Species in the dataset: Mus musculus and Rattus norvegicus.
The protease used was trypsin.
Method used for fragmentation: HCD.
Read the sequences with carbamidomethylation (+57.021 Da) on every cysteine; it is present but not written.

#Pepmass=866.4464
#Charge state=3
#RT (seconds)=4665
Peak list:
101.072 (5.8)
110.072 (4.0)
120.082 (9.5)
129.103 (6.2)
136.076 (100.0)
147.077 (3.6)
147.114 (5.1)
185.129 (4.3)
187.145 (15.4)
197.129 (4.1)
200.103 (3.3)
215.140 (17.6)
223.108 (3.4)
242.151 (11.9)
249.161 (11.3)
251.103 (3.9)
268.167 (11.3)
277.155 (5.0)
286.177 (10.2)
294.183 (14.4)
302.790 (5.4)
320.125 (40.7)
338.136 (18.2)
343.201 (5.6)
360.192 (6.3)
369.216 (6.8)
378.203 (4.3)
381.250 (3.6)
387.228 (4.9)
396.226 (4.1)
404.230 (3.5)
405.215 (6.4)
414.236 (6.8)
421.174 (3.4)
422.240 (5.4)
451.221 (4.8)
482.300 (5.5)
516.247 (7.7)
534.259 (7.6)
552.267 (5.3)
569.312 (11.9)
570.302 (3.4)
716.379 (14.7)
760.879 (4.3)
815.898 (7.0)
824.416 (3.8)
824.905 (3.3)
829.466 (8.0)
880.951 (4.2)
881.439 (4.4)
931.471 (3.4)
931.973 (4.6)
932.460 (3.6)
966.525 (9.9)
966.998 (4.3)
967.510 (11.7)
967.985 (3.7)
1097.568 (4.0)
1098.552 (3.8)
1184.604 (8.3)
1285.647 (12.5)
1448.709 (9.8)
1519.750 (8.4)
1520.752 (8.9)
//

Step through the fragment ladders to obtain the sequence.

With m/z 866.4464 and charge 3+, the precursor has a neutral mass of 2596.317 Da.

y ions: C-terminus first, starting mass water plus a proton (19.018):
y1 147.114: +128.096 = K
y2 294.183: +147.069 = F
y3 422.240: +128.057 = Q
y4 569.312: +147.072 = F
y5 716.379: +147.067 = F
y6 829.466: +113.087 = L/I
y7 966.525: +137.059 = H
y8 1097.568: +131.043 = M
y9 1184.604: +87.036 = S
y10 1285.647: +101.043 = T
y11 1448.709: +163.062 = Y
y12 1519.750: +71.041 = A
End of the y ladder to MH+: 1077.57 = a gap (residues unknown)

b-ion series, N-terminus onward, starting at 1.007 (a proton):
b ion 338.136: +337.129 = a gap (residues unknown)
b ion 451.221: +113.085 = L/I
b ion 552.267: +101.046 = T

Given the precursor mass, the b ion at 552.267 and the y ion at 1519.750 break bonds that are 526.31 apart: a gap (residues unknown)

What the steps support is [337.129]LT[526.31]AYTSMHLFFQFK; they leave the rest open. L = Leu or Ile.

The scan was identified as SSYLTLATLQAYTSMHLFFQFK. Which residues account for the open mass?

337.129 Da is SSY, whose residues add up to 337.127.
526.31 Da is LATLQ, whose residues add up to 526.311.
Total: 2596.304 Da calculated, 2596.317 Da from the precursor.

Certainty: 0.99
What each peak is: immonium Q at 101.072 | immonium H at 110.072 | immonium F at 120.082 | y1-H2O at 129.103 | immonium Y at 136.076 | a2 at 147.077 | y1 at 147.114 | internal LA at 185.129 | internal LT-CO at 187.145 | internal LT-H2O at 197.129 | internal QA at 200.103 | internal LT at 215.140 | internal SY-CO at 223.108 | internal LQ at 242.151 | internal SY at 251.103 | internal TLA-H2O at 268.167 | y2-NH3 at 277.155 | internal TLA at 286.177 | y2 at 294.183 | b3-H2O at 320.125 | b3 at 338.136 | internal TLQ at 343.201 | internal YLT-H2O at 360.192 | internal YLT at 378.203 | internal TLAT at 387.228 | y3-H2O at 404.230 | y3-NH3 at 405.215 | internal ATLQ at 414.236 | y3 at 422.240 | b4 at 451.221 | b5-H2O at 534.259 | b5 at 552.267 | y4 at 569.312 | y5 at 716.379 | y13-NH3^2 at 815.898 | y6 at 829.466 | y14^2 at 880.951 | y15^2 at 931.471 | y15^2 M+1 at 931.973 | y7 at 966.525 | y16^2 at 966.998 | y8 at 1097.568 | y9 at 1184.604 | y10 at 1285.647 | y11 at 1448.709 | y12 at 1519.750 | y12 M+1 at 1520.752